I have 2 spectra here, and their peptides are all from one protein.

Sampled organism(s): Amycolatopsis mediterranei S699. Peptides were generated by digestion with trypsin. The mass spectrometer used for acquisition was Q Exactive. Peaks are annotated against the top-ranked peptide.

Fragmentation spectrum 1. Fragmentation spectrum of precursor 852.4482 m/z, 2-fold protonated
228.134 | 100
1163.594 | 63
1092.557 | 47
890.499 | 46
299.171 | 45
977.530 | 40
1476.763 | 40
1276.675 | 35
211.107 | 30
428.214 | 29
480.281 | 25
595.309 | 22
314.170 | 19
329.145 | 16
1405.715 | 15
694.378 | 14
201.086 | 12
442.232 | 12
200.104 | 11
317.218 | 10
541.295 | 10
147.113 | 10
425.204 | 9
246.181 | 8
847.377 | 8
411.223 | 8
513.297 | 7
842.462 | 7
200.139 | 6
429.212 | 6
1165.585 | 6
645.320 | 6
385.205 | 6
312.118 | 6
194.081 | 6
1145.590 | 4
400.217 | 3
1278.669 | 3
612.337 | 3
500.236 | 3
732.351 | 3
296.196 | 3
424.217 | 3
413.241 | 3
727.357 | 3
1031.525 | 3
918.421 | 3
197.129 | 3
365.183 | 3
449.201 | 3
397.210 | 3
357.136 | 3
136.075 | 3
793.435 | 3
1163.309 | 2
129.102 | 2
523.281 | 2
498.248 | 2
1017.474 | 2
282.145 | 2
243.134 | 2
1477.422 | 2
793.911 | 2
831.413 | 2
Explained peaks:
147.113,y1 +K
246.181,y2 +V
317.218,y3 +A
480.281,y4 +Y
595.309,y5 +D
694.378,y6 +V
890.499,y8 +PV
977.530,y9 +S
1092.557,y10 +D
1163.594,y11 +A
1276.675,y12 +L
1405.715,y13 +E
1476.763,y14 +A
228.134,b2 +VQ
299.171,b3 +A
428.214,b4 +E
541.295,b5 +L
612.337,b6 +A
727.357,b7 +D
129.102,y1-H2O
1145.590,y11-H2O
793.911,y15-H2O++
211.107,b2-NH3
282.145,b3-NH3
200.139,a2
400.217,a4
197.129,int PV
200.104,int QA
201.086,int AE
243.134,int EL
296.196,int PVV
314.170,int AEL
329.145,int QAE
385.205,int AELA
411.223,int PVVD
442.232,int QAEL
449.201,int VDYA
645.320,int PVVDYA
136.075,imm. Y
Likeliest peptide: VQAELADSPVVDYAVK (prob. 99%)

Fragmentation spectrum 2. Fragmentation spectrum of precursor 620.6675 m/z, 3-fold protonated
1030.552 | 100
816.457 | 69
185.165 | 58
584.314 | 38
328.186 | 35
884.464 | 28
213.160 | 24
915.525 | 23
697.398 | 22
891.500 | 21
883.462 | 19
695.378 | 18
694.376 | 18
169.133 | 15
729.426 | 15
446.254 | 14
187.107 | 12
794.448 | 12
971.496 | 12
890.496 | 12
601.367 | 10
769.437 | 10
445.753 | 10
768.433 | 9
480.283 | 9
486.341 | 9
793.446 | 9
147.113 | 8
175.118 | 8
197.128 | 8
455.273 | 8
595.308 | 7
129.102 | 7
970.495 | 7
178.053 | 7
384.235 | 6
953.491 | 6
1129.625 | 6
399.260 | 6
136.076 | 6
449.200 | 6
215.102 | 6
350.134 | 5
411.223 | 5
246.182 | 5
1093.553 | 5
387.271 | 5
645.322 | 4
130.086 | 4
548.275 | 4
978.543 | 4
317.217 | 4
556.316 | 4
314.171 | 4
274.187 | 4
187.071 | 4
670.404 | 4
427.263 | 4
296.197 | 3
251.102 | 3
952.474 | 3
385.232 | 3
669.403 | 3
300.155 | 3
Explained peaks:
147.113,y1 +K
246.182,y2 +V
317.217,y3 +A
480.283,y4 +Y
595.308,y5 +D
694.376,y6 +V
793.446,y7 +V
890.496,y8 +P
445.753,y8++
384.235,b3 +RVQ
455.273,b4 +A
584.314,b5 +E
697.398,b6 +L
768.433,b7 +A
883.462,b8 +D
970.495,b9 +S
129.102,y1-H2O
130.086,y1-NH3
556.316,a5
669.403,a6
296.197,int PVV
300.155,int LAD
314.171,int AEL
350.134,int DYA
411.223,int PVVD
449.200,int VDYA
645.322,int PVVDYA
136.076,imm. Y
Likeliest peptide: RVQAELADSPVVDYAVK (prob. 99%)

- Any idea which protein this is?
  ABC transporter substrate-binding protein (RAM_47230, A0A9R0P7T3).

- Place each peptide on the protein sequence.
  RVQAELADSPVVDYAVK (213-229), VQAELADSPVVDYAVK (214-229).

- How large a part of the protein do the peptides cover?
  The protein has 299 residues and they cover 17 of them (6%).